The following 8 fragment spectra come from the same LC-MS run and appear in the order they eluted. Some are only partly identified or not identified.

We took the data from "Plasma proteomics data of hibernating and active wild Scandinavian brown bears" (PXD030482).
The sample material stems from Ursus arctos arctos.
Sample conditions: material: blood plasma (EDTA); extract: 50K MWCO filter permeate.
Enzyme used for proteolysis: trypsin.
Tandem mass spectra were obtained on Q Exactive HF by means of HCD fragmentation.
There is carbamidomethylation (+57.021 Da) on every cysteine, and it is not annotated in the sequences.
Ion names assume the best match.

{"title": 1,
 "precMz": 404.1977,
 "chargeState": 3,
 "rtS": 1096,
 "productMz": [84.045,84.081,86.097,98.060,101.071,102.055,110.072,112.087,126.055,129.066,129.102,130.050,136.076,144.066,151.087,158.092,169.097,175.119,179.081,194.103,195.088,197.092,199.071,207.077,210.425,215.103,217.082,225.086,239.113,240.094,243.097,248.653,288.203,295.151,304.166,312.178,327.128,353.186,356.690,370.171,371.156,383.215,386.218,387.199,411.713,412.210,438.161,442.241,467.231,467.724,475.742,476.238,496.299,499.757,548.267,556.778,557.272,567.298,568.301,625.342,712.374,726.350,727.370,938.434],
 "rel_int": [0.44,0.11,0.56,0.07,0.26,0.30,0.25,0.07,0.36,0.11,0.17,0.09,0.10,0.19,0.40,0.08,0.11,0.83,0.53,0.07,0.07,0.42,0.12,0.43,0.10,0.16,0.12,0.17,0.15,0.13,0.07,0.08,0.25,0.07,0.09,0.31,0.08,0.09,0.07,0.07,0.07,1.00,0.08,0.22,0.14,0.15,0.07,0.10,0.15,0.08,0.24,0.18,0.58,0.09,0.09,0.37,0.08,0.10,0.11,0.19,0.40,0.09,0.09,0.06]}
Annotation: none
Proposed sequence: no peptide assigned

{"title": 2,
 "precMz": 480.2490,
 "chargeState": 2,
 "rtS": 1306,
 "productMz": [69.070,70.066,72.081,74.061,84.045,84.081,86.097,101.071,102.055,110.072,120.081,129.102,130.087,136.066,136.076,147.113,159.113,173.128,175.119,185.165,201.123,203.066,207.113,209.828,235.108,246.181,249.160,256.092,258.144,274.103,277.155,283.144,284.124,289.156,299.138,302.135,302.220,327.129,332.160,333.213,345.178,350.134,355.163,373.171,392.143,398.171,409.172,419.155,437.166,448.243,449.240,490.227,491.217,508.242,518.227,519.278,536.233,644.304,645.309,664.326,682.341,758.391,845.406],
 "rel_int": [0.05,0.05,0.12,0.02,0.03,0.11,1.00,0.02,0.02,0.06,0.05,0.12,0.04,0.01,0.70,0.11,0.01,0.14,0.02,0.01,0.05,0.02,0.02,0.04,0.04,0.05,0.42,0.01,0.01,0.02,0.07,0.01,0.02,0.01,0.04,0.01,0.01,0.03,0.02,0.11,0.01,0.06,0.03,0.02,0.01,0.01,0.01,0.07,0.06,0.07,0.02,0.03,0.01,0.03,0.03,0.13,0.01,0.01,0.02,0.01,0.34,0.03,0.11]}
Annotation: none
Proposed sequence: no reliable match

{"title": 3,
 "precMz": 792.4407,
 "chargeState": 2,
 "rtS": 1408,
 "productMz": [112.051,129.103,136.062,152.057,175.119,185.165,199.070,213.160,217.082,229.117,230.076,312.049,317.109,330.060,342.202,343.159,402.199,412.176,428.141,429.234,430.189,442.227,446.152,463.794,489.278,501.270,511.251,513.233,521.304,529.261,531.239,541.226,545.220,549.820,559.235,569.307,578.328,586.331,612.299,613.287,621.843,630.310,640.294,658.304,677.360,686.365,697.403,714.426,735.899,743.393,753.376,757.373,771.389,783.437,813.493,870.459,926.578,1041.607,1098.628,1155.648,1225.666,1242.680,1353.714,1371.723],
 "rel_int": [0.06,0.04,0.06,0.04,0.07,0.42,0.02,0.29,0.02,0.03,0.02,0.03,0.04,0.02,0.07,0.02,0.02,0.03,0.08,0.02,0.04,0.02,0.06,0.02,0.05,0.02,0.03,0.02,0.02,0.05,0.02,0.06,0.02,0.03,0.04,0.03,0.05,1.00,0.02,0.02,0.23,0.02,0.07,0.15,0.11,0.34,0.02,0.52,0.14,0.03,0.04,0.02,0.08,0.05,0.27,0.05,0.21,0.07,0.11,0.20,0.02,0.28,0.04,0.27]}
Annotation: none
Proposed sequence: unidentified

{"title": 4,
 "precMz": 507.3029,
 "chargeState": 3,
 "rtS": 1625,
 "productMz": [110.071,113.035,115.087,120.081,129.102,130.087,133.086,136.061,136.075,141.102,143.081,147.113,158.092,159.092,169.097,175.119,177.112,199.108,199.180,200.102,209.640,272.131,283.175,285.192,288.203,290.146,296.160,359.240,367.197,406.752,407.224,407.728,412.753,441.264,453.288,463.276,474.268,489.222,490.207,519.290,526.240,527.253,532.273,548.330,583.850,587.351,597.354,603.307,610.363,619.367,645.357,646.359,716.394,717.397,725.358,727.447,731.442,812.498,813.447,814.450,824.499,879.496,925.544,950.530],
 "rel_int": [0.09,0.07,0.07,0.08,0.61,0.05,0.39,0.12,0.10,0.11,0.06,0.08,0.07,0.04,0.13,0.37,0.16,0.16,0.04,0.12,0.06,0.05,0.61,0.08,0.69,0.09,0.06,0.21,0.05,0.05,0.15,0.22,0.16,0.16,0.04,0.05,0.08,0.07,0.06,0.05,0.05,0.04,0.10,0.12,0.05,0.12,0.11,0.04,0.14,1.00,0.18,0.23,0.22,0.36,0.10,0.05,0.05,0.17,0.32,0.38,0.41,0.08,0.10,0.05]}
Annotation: none
Proposed sequence: unidentified

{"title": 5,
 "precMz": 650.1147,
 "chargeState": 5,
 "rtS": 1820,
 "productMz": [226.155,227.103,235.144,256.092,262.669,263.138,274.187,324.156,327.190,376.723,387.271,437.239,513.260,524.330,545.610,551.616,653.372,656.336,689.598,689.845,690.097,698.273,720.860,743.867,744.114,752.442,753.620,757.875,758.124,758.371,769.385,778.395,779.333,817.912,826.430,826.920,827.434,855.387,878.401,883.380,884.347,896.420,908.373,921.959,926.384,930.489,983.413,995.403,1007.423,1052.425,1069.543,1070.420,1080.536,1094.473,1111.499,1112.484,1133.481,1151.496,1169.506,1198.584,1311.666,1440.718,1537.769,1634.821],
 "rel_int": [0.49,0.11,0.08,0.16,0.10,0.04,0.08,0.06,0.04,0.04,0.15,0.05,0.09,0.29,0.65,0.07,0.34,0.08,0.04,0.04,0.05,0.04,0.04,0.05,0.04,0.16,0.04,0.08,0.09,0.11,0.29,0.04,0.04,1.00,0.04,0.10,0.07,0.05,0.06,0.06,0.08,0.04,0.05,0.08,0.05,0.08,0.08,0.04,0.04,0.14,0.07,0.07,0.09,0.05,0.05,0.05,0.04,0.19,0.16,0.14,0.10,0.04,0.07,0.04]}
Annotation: 513.260 b13^3, 545.610 b14^3, 656.336 b11^2, 720.860 b12^2, 769.385 b13^2, 817.912 b14^2, 1198.584 b10, 1311.666 b11, 1440.718 b12, 1537.769 b13, 1634.821 b14
Proposed sequence: CQTPIKMKPNIEPPENVEWSGAEASMFR (confidence 0.50)

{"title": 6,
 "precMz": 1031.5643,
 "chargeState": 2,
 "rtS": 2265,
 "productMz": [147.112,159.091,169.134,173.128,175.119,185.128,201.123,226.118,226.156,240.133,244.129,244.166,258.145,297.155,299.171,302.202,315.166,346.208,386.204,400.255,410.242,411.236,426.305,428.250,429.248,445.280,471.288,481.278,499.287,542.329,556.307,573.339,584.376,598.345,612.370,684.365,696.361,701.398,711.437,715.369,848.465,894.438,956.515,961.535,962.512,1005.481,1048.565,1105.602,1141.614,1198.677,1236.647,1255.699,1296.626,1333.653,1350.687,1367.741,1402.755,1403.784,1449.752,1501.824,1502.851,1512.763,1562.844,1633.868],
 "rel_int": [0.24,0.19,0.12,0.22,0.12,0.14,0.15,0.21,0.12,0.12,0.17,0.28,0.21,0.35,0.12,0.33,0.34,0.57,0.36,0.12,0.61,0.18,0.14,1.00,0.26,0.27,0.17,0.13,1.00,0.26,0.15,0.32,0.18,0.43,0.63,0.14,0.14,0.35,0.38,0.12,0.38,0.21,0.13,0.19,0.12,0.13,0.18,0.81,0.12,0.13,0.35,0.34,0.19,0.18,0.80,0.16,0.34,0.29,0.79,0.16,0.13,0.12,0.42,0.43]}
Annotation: none
Proposed sequence: unknown

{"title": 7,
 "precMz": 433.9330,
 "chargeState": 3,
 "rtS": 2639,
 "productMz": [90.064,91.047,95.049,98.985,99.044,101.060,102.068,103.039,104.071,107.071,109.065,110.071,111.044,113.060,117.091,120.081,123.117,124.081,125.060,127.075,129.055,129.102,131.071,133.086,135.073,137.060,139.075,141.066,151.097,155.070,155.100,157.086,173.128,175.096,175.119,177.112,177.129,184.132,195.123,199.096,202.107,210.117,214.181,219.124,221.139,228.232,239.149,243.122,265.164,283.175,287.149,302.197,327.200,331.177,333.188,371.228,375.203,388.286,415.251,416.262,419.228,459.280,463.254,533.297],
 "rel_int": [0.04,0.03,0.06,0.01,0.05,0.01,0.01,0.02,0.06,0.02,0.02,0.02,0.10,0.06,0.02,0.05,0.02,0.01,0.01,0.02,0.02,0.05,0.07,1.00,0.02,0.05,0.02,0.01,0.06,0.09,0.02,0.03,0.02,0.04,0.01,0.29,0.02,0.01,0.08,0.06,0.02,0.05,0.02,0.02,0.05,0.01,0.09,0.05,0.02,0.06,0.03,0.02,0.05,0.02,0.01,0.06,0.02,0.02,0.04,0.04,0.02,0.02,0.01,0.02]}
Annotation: none
Proposed sequence: unknown

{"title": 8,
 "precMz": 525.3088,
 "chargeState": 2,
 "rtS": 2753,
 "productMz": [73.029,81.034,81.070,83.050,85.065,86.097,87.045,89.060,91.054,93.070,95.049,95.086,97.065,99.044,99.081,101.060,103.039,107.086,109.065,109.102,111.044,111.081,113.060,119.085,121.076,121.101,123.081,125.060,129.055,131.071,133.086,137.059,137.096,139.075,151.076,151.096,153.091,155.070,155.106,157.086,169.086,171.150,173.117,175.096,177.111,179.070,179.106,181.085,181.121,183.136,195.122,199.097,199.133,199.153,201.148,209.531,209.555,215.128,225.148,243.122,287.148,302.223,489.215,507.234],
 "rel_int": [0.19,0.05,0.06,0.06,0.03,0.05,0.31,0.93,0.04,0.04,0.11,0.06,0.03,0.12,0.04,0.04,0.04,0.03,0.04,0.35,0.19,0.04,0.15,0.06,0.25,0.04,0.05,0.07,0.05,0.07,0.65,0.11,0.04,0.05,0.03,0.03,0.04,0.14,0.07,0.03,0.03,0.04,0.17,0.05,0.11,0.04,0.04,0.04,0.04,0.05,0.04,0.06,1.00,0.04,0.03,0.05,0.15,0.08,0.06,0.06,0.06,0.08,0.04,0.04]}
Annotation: none
Proposed sequence: no confident match